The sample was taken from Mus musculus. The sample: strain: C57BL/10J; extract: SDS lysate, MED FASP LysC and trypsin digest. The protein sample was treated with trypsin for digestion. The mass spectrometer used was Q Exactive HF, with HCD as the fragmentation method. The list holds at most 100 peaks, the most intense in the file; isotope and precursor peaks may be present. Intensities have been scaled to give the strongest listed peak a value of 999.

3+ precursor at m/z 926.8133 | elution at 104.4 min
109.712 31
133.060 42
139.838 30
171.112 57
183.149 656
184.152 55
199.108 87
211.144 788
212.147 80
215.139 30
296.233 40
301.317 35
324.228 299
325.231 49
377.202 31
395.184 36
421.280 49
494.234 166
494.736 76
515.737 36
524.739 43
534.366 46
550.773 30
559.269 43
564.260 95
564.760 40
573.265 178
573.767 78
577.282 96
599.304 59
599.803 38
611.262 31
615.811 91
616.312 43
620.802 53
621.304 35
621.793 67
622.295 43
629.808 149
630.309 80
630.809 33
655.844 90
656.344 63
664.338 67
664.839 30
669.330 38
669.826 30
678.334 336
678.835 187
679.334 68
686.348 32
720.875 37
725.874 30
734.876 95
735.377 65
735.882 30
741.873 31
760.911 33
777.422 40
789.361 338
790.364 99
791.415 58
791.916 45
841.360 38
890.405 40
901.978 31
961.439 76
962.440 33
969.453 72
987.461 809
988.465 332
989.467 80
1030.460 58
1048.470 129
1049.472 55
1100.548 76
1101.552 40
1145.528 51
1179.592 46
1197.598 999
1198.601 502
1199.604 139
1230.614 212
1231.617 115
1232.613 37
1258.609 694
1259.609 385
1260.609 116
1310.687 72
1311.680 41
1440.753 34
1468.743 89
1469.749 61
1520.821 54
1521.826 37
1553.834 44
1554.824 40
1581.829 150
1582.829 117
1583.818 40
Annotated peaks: y_11 at 1197.598; y_9 at 987.461; internal-PI at 211.144; b_11 at 1258.609; internal-PI-CO at 183.149; y_11 M+1 at 1198.601; b_11 M+1 at 1259.609; y_7 at 789.361; b_12^2 at 678.334; y_9 M+1 at 988.465; internal-IPI at 324.228; a_11 at 1230.614; b_12^2 M+1 at 678.835; b_10^2 at 573.265; y_9^2 at 494.234; b_14 at 1581.829; b_11^2 at 629.808; y_11 M+2 at 1199.604; b_9 at 1048.470; b_14 M+1 at 1582.829; b_11 M+2 at 1260.609; a_11 M+1 at 1231.617; y_7 M+1 at 790.364; y_5 at 577.282; b_13^2 at 734.876; b_10-H2O^2 at 564.260; y_12^2 at 655.844; b_13 at 1468.743; internal-PT at 199.108; y_9 M+2 at 989.467; internal-PI M+1 at 212.147; b_11^2 M+1 at 630.309; b_10^2 M+1 at 573.767; b_8 at 961.439; y_9^2 M+1 at 494.736; y_10 at 1100.548; y_12 at 1310.687; y_9-H2O at 969.453; b_12^2 M+2 at 679.334; b_13^2 M+1 at 735.377; y_12^2 M+1 at 656.344; b_13 M+1 at 1469.749; y_11^2 at 599.304; b_14^2 at 791.415; b_9-H2O at 1030.460; internal-PT-CO at 171.112; b_9 M+1 at 1049.472; internal-PI-CO M+1 at 184.152; y_14 at 1520.821; b_11-H2O^2 at 620.802; b_10 at 1145.528; internal-PIPI at 421.280; internal-IPI M+1 at 325.231; y_11-H2O at 1179.592; internal-PIPIL at 534.366; b_14^2 M+1 at 791.916; a_14 at 1553.834; b_9^2 at 524.739; y_5-H2O at 559.269; y_12 M+1 at 1311.680; b_10-H2O^2 M+1 at 564.760; y_10 M+1 at 1101.552; y_8 at 890.405; y_11^2 M+1 at 599.803; b_12-H2O^2 at 669.330; y_14 M+1 at 1521.826; a_11 M+2 at 1232.613; b_9-H2O^2 at 515.737; y_7^2 at 395.184; b_11-H2O^2 M+1 at 621.304; a_13 at 1440.753; y_14^2 at 760.911; b_11^2 M+2 at 630.809; b_8 M+1 at 962.440; internal-PTPDAE at 611.262; y_3 at 377.202; y_10^2 at 550.773; b_13^2 M+2 at 735.882; b_12-H2O^2 M+1 at 669.826; b_13-H2O^2 at 725.874; b_2 at 215.139
Rank 1: LTQDSRMESPIPILPLPTPDAETEK (prob. 0.99)
Intensity explained: 93%
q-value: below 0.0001
Order not shown by the fragments: L1-T2, Q3-E8, P19-D20, A21-E22, T23-K25